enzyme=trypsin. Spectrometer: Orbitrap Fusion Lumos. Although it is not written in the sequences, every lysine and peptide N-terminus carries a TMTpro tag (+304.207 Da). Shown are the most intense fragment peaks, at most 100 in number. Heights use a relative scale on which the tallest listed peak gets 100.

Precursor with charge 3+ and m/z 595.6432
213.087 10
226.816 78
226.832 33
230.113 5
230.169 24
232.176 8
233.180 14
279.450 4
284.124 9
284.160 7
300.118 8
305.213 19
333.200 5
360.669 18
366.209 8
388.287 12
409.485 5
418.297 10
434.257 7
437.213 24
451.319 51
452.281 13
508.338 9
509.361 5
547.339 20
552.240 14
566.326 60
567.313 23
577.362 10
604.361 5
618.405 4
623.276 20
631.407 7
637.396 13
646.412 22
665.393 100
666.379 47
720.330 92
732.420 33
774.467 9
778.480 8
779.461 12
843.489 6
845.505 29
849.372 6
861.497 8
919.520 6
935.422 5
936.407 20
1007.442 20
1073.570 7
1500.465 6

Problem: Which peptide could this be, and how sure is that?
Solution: FNVLASQ(deam)PADFDR [confident, 99%]

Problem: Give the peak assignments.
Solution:
284.124  internal-PAD
305.213  cleaved tag
360.669  y6²⁺
437.213  y3
452.281  b1
552.240  y4
566.326  b2
623.276  y5
637.396  a3
665.393  b3
720.330  y6
778.480  b4
849.372  y7
919.520  b6-NH3
936.407  y8
1007.442  y9